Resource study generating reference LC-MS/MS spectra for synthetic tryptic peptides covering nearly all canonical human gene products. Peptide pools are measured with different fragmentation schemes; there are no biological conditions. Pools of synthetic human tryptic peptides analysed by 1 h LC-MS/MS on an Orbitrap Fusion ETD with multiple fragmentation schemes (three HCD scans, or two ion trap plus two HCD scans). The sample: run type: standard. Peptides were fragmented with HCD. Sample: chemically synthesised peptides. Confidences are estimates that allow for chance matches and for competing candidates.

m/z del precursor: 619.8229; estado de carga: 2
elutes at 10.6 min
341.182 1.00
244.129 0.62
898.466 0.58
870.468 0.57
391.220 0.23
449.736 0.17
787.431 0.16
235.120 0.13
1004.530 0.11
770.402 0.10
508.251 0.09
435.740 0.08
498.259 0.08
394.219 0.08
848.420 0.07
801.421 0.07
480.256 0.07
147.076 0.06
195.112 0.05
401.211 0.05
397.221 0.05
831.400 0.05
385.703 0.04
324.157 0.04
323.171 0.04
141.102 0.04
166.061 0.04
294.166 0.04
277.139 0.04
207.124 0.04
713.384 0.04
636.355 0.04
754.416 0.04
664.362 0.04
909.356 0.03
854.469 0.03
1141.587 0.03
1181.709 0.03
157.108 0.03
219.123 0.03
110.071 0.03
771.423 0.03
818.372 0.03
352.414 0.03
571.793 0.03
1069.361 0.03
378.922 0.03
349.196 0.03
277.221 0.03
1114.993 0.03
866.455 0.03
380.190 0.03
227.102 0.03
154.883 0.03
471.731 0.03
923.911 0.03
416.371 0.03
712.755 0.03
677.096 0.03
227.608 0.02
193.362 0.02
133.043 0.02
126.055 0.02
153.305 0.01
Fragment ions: 147.076 (y1+ +Q) | 244.129 (y2+ +P) | 341.182 (y3+ +P) | 848.420 (y8+) | 1004.530 (y9+ +R) | 1141.587 (y10+ +H) | 235.120 (b2+ +PH) | 391.220 (b3+ +R) | 713.384 (b6+ +PPQ) | 770.402 (b7+ +G) | 385.703 (b7++) | 898.466 (b8+ +Q) | 449.736 (b8++) | 498.259 (b9++ +P) | 227.102 (y2-NH3+) | 323.171 (y3-H2O+) | 324.157 (y3-NH3+) | 831.400 (y8-NH3+) | 207.124 (a2+) | 870.468 (a8+) | 195.112 (internal PP) | 294.166 (internal HR) | 380.190 (internal PPQG) | 508.251 (internal PPQGQ) | 110.071 (Imm-H)
Sequences that fit:
#1 PHRPPQGQPPQ	0.99
Calculated monoisotopic mass: 1237.6316 Da
Intensity explained: 74%
Bonds covered: 8 of 10
Neutral mass: 1237.631 Da
Order taken from the database: P4-Q6